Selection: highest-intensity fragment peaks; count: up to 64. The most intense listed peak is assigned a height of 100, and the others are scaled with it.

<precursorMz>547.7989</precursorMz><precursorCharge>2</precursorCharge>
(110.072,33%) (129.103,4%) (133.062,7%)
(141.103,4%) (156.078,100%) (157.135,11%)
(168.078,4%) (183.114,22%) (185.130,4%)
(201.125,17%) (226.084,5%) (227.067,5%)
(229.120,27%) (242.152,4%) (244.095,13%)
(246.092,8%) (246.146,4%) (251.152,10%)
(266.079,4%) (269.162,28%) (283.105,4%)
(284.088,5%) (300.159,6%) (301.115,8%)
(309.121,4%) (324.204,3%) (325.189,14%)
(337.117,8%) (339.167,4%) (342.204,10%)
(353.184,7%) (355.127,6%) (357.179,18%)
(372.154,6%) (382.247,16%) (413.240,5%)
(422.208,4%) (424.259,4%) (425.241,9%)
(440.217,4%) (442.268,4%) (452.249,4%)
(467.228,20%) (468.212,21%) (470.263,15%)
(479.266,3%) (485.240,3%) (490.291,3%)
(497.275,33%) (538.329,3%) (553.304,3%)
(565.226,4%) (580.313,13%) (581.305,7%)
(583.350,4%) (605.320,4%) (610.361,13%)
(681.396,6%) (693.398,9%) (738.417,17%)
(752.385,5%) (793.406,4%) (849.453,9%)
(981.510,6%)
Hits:
1. IDQGAIDLLH (confidence 99%)
Modifications: none | Chemical formula: C48H79N13O16 | Mass error: +5.9 ppm | Protein: Guanylate-binding protein 5 (GBP5, Q96PP8) | Residues: 134-143 | Order taken from the database: none
Fragment annotation: y1 = 156.078, y2 = 269.162, y3 = 382.247, y4 = 497.275, y5 = 610.361, y6 = 681.396, y7 = 738.417, y9 = 981.510, b2 = 229.120, b3 = 357.179, b5 = 485.240, y2-18 = 251.152, y4-18 = 479.266, y8-17 = 849.453, b3-18 = 339.167, b5-18 = 467.228, b5-17 = 468.212, b6-18 = 580.313, a2 = 201.125, int(AI-28) = 157.135, int(AI) = 185.130, int(GAI) = 242.152, int(DQ) = 244.095, int(AID) = 300.159, int(DQG) = 301.115, int(IDL) = 342.204, int(DQGA) = 372.154, int(AIDL) = 413.240, imm. H = 110.072

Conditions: The sample derives from Homo sapiens. Tandem mass spectra were obtained by HCD.